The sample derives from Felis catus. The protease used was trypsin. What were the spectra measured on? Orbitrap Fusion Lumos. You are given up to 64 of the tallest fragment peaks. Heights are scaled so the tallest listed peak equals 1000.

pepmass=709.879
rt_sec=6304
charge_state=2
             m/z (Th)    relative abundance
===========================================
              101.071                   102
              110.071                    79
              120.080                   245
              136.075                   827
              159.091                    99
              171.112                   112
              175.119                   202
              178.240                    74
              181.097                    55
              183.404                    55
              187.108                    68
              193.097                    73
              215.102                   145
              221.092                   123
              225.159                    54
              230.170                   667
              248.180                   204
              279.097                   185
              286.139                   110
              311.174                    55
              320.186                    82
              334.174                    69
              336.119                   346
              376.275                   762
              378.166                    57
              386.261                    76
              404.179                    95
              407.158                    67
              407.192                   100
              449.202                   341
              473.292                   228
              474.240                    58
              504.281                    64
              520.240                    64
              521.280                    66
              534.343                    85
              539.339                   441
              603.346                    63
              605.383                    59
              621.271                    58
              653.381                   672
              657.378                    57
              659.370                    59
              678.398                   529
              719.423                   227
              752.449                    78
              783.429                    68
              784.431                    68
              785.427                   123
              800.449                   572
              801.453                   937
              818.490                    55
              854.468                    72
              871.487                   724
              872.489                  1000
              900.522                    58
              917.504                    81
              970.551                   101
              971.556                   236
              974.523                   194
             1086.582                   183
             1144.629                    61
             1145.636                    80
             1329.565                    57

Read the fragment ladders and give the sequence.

Taking the precursor at m/z 709.879 with its charge of 2+, we get a neutral mass of 1417.743 Da.

y fragments, read from the C-terminus, starting with one water and one proton (19.018):
y1 376.275: +357.257 = K(+229.16)
y2 539.339: +163.064 = Y
y3 653.381: +114.042 = N
y4 800.449: +147.068 = F
y5 871.487: +71.038 = A
y6 970.551: +99.064 = V
From the last y ion to the intact peptide (MH+): 448.20 = an unresolved gap

b ions in order from the N-terminus, measured from a proton (1.007):
b2 171.112: +170.105 = maybe A + V, or G + L/I; order not shown
b3 334.174: +163.062 = Y
b4 449.202: +115.028 = D

Putting the steps together: <gap 170.105>YDVAFNYK[TMT6plex]. This is not a full sequence.

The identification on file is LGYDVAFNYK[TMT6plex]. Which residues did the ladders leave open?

LG accounts for the 170.105 gap (calc. 170.106).
Whole peptide: calculated 1417.744 Da, measured 1417.743.

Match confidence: 0.99
What each peak is: 376.275 -> y1, 539.339 -> y2, 653.381 -> y3, 800.449 -> y4, 871.487 -> y5, 970.551 -> y6, 171.112 -> b2, 334.174 -> b3, 449.202 -> b4, 783.429 -> y4-NH3, 286.139 -> internal-DVA, 336.119 -> internal-GYD, 378.166 -> internal-YDV, 120.080 -> Imm-F, 136.075 -> Imm-Y, 230.170 -> cleaved tag, 784.431 -> y4-NH3 13C